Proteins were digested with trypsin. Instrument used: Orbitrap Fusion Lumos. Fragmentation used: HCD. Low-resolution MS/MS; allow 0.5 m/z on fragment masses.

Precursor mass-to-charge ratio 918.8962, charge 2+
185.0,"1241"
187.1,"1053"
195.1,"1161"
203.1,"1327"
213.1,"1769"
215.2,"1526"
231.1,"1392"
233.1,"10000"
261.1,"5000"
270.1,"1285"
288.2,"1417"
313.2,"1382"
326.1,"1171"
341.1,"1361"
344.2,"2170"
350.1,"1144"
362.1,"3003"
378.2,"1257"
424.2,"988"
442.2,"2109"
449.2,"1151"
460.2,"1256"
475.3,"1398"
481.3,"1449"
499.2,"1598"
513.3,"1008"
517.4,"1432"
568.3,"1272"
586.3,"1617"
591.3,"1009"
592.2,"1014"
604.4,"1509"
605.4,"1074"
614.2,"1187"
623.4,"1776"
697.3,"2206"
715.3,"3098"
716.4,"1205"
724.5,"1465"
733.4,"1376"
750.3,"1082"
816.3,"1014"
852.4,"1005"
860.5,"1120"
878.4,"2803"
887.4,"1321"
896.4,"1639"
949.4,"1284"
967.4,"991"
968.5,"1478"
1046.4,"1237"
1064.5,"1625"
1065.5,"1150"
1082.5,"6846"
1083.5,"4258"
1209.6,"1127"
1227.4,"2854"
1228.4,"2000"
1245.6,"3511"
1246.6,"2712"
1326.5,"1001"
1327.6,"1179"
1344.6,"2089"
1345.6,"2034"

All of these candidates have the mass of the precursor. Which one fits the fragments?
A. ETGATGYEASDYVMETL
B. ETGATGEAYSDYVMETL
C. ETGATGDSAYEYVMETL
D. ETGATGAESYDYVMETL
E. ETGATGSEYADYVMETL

Answer: E

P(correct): 99%
Annotation: 203.1 [a2], 213.1 [b2-H2O], 215.2 [y2-H2O], 231.1 [b2], 233.1 [y2], 270.1 [b3-H2O], 288.2 [b3], 362.1 [y3], 442.2 [b5-H2O], 460.2 [b5], 475.3 [y4-H2O], 517.4 [b6], 586.3 [b7-H2O], 592.2 [y5], 604.4 [b7], 715.3 [b8-H2O], 716.4 [b8-H2O isotope], 733.4 [b8], 878.4 [b9-H2O], 896.4 [b9], 949.4 [b10-H2O], 967.4 [b10], 1064.5 [b11-H2O], 1065.5 [b11-H2O isotope], 1082.5 [b11], 1083.5 [b11 isotope], 1227.4 [b12-H2O], 1228.4 [b12-H2O isotope], 1245.6 [b12], 1246.6 [b12 isotope], 1326.5 [b13-H2O], 1344.6 [b13], 1345.6 [b13 isotope]